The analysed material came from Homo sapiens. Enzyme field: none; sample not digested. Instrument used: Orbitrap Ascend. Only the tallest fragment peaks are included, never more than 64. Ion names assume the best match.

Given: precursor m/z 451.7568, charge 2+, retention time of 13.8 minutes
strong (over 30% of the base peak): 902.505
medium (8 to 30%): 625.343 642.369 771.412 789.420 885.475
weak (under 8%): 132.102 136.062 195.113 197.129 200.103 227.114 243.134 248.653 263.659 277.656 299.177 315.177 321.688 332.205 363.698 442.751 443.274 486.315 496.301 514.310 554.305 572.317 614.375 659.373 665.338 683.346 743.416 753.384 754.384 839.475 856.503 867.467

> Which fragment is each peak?
y1 +L (132.102), y6 (659.373), b3 +SRA (315.177), b4 +K (443.274), b5 +A (514.310), b6 +Q (642.369), b6^2+ (321.688), b7 +E (771.412), y2-H2O (243.134), b2-NH3 (227.114), b5-H2O (496.301), b5-H2O^2+ (248.653), b6-NH3 (625.343), b7-NH3 (754.384), a5 (486.315), a6 (614.375), a7 (743.416), precursor-H2O^2+ (442.751), precursor (902.505)

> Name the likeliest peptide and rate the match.
SRAKAQEL
Assignment confidence: almost certain

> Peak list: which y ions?
y1 and y6.

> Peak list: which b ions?
b3, b4, b5, b6 and b7.

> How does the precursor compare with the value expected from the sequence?
The calculated value is m/z 451.7563, and the resulting error is +1.0 ppm.